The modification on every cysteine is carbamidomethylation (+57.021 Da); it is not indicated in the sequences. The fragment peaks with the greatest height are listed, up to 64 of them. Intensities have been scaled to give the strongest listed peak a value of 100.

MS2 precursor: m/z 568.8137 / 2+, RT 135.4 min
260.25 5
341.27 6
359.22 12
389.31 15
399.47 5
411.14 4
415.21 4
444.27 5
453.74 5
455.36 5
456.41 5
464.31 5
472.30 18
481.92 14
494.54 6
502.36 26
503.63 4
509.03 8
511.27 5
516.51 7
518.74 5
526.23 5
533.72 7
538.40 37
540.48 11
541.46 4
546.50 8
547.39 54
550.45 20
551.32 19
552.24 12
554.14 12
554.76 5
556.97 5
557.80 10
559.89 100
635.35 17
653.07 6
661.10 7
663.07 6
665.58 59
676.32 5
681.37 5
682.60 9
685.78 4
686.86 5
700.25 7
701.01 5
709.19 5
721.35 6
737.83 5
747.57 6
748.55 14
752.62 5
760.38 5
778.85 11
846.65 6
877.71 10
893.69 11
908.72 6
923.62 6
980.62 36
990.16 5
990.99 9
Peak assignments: p-18^2 (559.89); y5 (665.58); y8 (980.62); y4 (502.36); b4 (472.30); b5 (635.35); y3 (389.31); b6 (748.55); y8-18^2 (481.92); b3 (359.22); y7 (893.69); b7 (877.71); b3-18 (341.27); y2 (260.25)
Candidate: (+43.01)-LSDIYLELK
Probability: 0.90
Modifications: carbamylation on the N-terminus
Formula: C52H85N11O17
Error: +0.3 ppm
Backbone bonds with an ion: 7 of 8
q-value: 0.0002
From protein: SPbeta prophage-derived glycosyltransferase SunS (sunS, O31986)
Location: 3-11
Stretches of unproven order: L8-K9

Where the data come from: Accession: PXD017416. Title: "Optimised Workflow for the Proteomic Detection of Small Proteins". This sample is of Bacillus subtilis subsp. subtilis str. 168 origin. Sample details: strain: 168 trp+; material: cells; extract: Lys-C digest; method: LTQ Orbitrap Elite, CID. Which fragmentation method? CID. Expect fragment mass errors of up to 0.5 m/z.